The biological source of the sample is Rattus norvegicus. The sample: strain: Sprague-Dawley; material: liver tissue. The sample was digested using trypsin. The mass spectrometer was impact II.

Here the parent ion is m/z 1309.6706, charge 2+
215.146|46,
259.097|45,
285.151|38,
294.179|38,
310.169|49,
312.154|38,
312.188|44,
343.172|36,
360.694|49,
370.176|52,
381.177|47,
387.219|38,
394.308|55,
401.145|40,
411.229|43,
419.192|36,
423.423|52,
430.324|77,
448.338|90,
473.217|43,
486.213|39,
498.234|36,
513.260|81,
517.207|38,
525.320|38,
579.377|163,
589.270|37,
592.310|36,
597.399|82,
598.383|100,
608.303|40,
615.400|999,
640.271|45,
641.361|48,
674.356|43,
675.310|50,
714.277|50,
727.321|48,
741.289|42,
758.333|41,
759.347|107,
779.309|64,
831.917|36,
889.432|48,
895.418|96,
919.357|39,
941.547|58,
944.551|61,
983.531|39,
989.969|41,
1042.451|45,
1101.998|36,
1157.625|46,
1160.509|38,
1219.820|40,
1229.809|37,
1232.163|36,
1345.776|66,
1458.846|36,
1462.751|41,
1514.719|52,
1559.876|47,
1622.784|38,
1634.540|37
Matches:
  GTNLDWATAETLALGSLLAQGFNVR | tentative
Observed mass: 2617.327 Da
Annotated peaks: y5 at 592.310 | b7 at 758.333 | b10-NH3 at 1042.451 | b11 at 1160.509 | y13 at 1345.776 | y14 at 1458.846 | b15 at 1514.719 | y15 at 1559.876